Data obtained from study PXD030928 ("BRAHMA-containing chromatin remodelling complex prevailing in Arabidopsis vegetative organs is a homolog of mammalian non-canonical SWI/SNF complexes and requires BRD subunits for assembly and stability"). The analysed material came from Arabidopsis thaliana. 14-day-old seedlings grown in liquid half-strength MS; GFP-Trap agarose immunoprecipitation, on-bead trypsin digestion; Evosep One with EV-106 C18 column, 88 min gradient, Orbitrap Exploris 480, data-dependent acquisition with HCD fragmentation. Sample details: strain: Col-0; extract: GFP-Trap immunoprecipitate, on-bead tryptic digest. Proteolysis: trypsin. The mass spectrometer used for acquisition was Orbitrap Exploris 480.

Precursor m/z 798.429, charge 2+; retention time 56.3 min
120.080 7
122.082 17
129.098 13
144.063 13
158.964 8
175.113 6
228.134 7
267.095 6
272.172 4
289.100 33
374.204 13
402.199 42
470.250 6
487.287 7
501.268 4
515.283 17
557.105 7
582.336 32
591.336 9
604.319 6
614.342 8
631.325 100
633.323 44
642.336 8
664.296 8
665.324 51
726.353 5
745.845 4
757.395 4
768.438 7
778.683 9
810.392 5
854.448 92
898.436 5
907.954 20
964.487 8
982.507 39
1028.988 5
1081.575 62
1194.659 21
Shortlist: {"SSNLIVQPGGPGGERK": "strong"}
Bond coverage: 5 of 15
Residues the ladder does not order: S1-L4, G9-K16
Identified fragments:
ion	m/z
y9	854.448
y11	1081.575
b4	402.199
y10	982.507
y12	1194.659
b5	515.283
a4	374.204
y10-H2O	964.487
a5	487.287
y8	757.395